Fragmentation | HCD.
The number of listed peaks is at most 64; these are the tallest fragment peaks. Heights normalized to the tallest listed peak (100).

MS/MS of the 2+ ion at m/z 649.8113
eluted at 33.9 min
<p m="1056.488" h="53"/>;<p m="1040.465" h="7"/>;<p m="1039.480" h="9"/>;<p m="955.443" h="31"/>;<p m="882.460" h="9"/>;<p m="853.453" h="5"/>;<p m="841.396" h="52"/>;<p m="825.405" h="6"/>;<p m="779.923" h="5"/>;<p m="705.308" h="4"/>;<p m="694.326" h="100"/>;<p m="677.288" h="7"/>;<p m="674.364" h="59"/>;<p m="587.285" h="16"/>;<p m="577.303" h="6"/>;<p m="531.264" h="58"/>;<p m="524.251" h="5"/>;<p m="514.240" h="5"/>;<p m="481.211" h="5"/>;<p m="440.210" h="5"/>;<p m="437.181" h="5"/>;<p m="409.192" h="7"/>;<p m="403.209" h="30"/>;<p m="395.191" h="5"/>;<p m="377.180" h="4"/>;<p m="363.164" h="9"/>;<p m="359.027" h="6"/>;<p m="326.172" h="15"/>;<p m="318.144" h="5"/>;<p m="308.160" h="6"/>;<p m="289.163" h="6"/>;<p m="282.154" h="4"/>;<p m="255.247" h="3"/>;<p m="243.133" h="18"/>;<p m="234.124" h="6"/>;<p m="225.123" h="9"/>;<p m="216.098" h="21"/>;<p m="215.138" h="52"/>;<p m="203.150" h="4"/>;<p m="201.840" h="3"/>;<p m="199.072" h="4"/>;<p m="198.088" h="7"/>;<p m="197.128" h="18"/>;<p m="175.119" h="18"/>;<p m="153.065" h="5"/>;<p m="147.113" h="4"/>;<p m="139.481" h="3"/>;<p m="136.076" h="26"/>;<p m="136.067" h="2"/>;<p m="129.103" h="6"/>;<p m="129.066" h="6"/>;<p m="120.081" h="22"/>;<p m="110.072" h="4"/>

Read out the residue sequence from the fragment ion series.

In neutral form, the 2+ precursor at m/z 649.8113 has a mass of 1297.608 Da.

y ladder, read from the C-terminal end, beginning with water plus a proton (19.018):
y1 175.119: +156.101 = R
y2 289.163: +114.044 = N
y3 403.209: +114.046 = N
y4 531.264: +128.055 = Q
y5 694.326: +163.062 = Y
y6 841.396: +147.070 = F
y7 955.443: +114.047 = N
y8 1056.488: +101.045 = T
Last y ion to MH+: 242.13 = tentatively E + L/I, or K + N, order unknown

Reading, N- to C-terminus: <gap 242.13>TNFYQNNR (unresolved stretches are given as masses).

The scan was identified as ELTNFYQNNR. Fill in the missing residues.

242.13 = EL (calculated 242.127)
The peptide's calculated mass is 1297.605 Da.

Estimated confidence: near certain
Ions assigned: 120.08 Imm-F | 136.08 Imm-Y | 175.12 y1 | 198.09 int TN-H2O | 215.14 a2 | 216.10 int TN | 225.12 b2-H2O | 243.13 b2 | 289.16 y2 | 326.17 b3-H2O | 363.16 int TNF | 403.21 y3 | 440.21 b4-H2O | 514.24 y4-NH3 | 531.26 y4 | 587.29 b5-H2O | 694.33 y5 | 841.40 y6 | 955.44 y7 | 1056.49 y8